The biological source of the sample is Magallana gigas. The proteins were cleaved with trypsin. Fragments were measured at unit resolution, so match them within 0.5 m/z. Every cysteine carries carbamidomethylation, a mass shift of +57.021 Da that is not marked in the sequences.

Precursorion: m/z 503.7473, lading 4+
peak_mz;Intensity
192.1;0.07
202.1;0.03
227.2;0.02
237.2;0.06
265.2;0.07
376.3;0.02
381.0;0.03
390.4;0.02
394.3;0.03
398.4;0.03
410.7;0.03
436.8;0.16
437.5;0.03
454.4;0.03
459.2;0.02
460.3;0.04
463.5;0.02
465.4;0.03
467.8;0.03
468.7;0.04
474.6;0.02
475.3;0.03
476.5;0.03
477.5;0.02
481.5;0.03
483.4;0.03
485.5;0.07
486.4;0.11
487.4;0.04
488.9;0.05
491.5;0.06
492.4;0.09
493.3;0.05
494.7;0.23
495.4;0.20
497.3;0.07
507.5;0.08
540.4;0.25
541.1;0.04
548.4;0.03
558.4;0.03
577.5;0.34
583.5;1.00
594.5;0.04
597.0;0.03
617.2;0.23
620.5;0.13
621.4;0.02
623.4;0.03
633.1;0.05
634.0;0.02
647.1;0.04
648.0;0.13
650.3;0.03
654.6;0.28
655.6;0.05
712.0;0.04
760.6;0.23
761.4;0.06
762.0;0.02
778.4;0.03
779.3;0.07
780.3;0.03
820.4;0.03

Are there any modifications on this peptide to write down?
No modification to report.

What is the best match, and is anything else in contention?
YTEVPDDEERSPPPKPR [99%]

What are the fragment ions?
  265.2 b2
  436.8 y11 3+
  497.3 y4
  507.5 y13 3+
  577.5 y15-H2O 3+ or y5-NH3
  583.5 y15 3+
  594.5 y5
  617.2 y16 3+
  654.6 y11 2+
  760.6 y13 2+
  778.4 y7
  820.4 b7

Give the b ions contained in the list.
b2 and b7.